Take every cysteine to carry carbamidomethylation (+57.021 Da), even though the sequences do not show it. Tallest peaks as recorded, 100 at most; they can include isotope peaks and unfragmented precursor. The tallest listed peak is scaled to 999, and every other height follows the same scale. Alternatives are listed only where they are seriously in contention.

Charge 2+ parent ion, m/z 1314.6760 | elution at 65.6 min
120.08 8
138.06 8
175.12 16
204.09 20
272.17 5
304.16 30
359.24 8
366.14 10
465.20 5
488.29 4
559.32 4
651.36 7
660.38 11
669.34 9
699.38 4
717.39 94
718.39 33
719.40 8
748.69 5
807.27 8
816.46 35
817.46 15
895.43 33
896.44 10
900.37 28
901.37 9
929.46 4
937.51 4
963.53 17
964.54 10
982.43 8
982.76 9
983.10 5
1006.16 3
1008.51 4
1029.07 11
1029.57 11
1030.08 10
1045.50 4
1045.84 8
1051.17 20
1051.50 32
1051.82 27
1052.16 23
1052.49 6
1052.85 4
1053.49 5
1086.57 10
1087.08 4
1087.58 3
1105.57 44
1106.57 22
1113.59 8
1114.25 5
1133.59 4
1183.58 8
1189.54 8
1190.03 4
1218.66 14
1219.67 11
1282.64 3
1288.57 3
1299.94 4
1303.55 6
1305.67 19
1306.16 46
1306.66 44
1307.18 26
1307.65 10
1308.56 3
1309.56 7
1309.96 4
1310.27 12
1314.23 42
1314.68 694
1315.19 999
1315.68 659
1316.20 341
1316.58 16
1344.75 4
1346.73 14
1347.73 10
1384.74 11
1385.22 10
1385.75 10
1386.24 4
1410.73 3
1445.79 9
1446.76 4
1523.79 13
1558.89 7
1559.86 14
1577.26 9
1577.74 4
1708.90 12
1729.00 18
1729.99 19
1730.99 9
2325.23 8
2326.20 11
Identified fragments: 175.12 = y1, 304.16 = y2, 669.34 = y5, 895.43 = y7, 900.37 = b8, 901.37 = b8 isotope, 963.53 = y17-NH3++, 1008.51 = y8, 1029.07 = y18++, 1029.57 = y18++ isotope, 1030.08 = y18++ 2nd isotope, 1086.57 = y19++, 1087.08 = y19++ isotope, 1087.58 = y19++ 2nd isotope, 1105.57 = y9, 1106.57 = y9 isotope, 1183.58 = b11, 1218.66 = y10, 1219.67 = y10 isotope, 1282.64 = b12, 1305.67 = prec-H2O++, 1306.16 = prec-NH3++, 1306.66 = prec-NH3++ isotope, 1314.68 = prec++, 1315.19 = prec++ isotope, 1315.68 = prec++ 2nd isotope, 1346.73 = y11, 1347.73 = y11 isotope, 1445.79 = y12, 1523.79 = b14, 1558.89 = y13, 1729.00 = y15, 1729.99 = y15 isotope, 1730.99 = y15 2nd isotope, 2325.23 = b21
First choice: LNNDDNVDGLLVQLPLPEHIDER
P(correct): 99%
Theoretical neutral mass: 2627.3191 Da | Precursor error: +7.0 ppm | Explained intensity: 73% | Bond coverage: 13 of 22 | Source protein: Bifunctional methylenetetrahydrofolate dehydrogenase/cyclohydrolase, mitochondrial (MTHFD2, P13995) | Position in protein: 120-142 | Species: Homo sapiens | Order not shown by the fragments: L1-D4, N6-D8, G9-L10, P17-E18, H19-D21

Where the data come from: The sample was obtained from Homo sapiens. The enzyme used for digestion was trypsin. MS/MS fragmentation: HCD.